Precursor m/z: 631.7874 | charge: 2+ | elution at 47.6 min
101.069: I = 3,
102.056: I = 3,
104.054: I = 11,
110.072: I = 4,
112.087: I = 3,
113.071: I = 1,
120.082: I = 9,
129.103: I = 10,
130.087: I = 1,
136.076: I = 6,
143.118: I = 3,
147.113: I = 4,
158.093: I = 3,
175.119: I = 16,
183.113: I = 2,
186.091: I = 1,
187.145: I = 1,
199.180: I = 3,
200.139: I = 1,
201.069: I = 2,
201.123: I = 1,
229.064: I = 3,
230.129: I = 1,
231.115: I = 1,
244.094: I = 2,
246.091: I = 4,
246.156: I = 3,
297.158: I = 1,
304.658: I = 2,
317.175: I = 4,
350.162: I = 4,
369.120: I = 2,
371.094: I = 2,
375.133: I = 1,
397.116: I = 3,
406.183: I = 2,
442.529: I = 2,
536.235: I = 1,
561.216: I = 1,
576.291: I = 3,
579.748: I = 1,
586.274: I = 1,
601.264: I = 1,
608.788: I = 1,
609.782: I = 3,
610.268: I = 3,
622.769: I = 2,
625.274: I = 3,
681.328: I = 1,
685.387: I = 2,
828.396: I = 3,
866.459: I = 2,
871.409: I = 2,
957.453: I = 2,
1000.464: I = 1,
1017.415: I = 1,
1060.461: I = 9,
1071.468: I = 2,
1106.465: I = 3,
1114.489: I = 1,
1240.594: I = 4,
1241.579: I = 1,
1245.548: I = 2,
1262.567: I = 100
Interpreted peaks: 175.119 y1 +R | 246.156 y2 +A | 406.183 y3 +C[Carbamidomethyl] | 866.459 y7 | 246.091 b2 +MN | 397.116 b3 +E[Cation:Na] | 1017.415 b8 | 158.093 y1-NH3 | 1114.489 y9-NH3 | 229.064 b2-NH3 | 369.120 a3 | 1262.567 precursor | 104.054 imm(M) | 112.087 imm(R-NH3) | 120.082 imm(F)
Assignment: MNEFVTLC[Carbamidomethyl]AR, carrying a sodium ion in place of a proton (+21.982 Da) at an undetermined site, probability 90%
Neutral mass: 1261.560 Da

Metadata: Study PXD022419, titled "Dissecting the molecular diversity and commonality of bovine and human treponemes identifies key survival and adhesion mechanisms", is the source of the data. Sample details: material: cell pellet. Enzyme: trypsin. The mass spectrometer was Q Exactive.